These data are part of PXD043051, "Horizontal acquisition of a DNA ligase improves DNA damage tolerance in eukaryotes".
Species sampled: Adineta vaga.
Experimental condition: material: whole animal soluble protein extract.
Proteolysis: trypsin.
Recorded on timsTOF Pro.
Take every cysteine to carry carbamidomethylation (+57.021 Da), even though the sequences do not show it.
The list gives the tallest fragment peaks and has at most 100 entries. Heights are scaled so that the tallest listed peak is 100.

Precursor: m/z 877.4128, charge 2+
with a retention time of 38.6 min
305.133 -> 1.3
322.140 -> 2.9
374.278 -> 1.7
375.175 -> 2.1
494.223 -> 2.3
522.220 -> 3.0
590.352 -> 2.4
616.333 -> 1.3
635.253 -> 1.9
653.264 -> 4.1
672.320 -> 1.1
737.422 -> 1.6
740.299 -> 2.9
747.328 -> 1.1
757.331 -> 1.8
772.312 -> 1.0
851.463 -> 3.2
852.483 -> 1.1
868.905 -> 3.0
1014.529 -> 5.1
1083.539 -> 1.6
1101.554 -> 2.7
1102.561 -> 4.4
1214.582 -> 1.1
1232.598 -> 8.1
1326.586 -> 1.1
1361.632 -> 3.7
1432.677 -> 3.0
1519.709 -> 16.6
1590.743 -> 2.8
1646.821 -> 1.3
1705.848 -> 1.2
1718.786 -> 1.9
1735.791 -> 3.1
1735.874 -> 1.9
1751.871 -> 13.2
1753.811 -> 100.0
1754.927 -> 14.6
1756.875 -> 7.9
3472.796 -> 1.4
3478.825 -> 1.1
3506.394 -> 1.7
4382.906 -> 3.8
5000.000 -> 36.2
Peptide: YASAEM(ox)SFNFSEVKK
Confidence: 0.99
Modifications: oxidation on M6 | Molecular formula: C78H116N18O26S | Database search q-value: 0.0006 | Measured neutral mass: 1752.811 Da | Order not fixed by the main ion series: M6-F8, S11-E12, V13-K15
What each peak is:
374.278 → y3
590.352 → y5
737.422 → y6
851.463 → y7
1232.598 → y10
1361.632 → y11
1432.677 → y12
1519.709 → y13
1590.743 → y14
322.140 → b3
522.220 → b5
1214.582 → y10-H2O
672.320 → y11-H2O++
494.223 → a5
1753.811 → precursor